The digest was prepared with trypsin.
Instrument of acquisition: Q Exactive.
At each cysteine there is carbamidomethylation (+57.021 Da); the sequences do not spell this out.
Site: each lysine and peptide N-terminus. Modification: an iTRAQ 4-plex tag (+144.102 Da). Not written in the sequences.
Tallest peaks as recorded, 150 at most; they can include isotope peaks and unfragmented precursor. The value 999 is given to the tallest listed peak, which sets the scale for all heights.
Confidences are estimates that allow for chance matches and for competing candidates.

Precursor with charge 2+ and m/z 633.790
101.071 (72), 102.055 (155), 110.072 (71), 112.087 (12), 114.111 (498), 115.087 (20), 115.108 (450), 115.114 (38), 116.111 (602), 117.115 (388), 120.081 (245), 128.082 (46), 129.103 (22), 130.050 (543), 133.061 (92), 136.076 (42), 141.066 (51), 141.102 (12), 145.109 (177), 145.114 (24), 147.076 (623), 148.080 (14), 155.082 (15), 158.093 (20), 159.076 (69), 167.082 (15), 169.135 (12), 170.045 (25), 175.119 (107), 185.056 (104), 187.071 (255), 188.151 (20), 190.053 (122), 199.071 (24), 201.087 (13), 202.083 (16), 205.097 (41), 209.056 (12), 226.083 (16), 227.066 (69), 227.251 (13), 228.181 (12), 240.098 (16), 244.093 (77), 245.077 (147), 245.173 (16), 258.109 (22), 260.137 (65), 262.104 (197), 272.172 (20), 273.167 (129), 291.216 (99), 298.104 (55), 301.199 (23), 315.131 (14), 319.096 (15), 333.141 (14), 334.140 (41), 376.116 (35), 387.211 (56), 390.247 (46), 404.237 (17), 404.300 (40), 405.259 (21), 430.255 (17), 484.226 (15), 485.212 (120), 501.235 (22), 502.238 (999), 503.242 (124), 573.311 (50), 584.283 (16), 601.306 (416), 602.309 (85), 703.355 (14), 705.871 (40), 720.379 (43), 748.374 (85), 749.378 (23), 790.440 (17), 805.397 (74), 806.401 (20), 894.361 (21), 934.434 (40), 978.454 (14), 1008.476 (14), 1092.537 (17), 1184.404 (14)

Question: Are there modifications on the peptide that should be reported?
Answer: No, nothing to report.

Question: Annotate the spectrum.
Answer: 147.076 (y1 +Q) | 262.104 (y2 +D) | 333.141 (y3 +A) | 273.167 (b1 +Q) | 387.211 (b2 +N) | 502.238 (b3 +D) | 601.306 (b4 +V) | 748.374 (b5 +F) | 805.397 (b6 +G) | 934.434 (b7 +E) | 130.050 (y1-17) | 244.093 (y2-18) | 245.077 (y2-17) | 315.131 (y3-18) | 484.226 (b3-18) | 485.212 (b3-17) | 584.283 (b4-17) | 245.173 (a1) | 573.311 (a4) | 720.379 (a5) | 159.076 (int. GE-28) | 187.071 (int. GE) | 201.087 (int. EA) | 205.097 (int. FG) | 240.098 (int. GEA-18) | 258.109 (int. GEA) | 334.140 (int. FGE) | 101.071 (Q immonium) | 102.055 (E immonium) | 120.081 (F immonium) | 145.109 (tag ion) | 114.111 (tag reporter) | 115.108 (tag reporter) | 115.114 (tag reporter) | 116.111 (tag reporter) | 117.115 (tag reporter) | 148.080 (y1+i) | 503.242 (b3+i) | 602.309 (b4+i) | 749.378 (b5+i) | 806.401 (b6+i)

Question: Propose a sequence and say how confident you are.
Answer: QNDVFGEADQ (prob. 99%)

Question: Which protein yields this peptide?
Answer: Rab GDP dissociation inhibitor alpha (Gdi1, P50396), residues 438 to 447.

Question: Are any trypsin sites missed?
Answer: None were missed.

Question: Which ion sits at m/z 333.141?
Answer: Assignment for m/z 333.141: y3, i.e. the last 3 residues (ADQ), charge 1+.